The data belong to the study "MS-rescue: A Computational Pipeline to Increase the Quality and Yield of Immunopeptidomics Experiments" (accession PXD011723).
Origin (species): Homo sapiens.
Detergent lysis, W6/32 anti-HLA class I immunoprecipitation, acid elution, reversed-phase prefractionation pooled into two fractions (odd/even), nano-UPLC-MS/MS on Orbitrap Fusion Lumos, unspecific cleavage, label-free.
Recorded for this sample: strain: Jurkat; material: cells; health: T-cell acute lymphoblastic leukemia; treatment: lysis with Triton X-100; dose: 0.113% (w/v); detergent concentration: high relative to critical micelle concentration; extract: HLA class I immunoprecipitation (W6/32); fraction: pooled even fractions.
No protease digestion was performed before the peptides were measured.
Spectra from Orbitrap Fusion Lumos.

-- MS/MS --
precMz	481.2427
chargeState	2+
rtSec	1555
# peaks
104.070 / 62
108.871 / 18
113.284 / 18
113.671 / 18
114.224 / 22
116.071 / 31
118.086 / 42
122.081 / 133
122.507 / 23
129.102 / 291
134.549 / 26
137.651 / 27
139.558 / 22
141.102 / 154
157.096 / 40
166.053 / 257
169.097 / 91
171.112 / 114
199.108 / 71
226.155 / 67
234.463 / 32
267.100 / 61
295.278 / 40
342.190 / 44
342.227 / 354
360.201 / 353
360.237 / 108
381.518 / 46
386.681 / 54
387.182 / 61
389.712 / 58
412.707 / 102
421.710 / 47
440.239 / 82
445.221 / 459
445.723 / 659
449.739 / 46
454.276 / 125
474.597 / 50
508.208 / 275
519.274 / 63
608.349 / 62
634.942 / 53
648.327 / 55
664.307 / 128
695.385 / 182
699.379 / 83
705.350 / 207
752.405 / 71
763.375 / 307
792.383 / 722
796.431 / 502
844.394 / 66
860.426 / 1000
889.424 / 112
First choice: TPVRPGSTM(+15.99) 99%
PTMs: oxidation on M9 | Calculated monoisotopic mass: 960.4699 Da | Precursor mass error: +1.0 ppm | Bond coverage: 7 of 8 | Protein match: Pogo transposable element with ZNF domain (POGZ, Q7Z3K3) | Location: 210-218 | Species: Homo sapiens | Observed mass: 960.471 Da
Peak assignments: y1 (166.05), a2 (171.11), b2 (199.11), y2 (267.10), b8-H2O++ (389.71), y8-H2O++ (421.71), b4 (454.28), y5 (508.21), b6 (608.35), y6 (664.31), b7 (695.39), y7-CH4SO (699.38), y7 (763.38), b8 (796.43), y8 (860.43)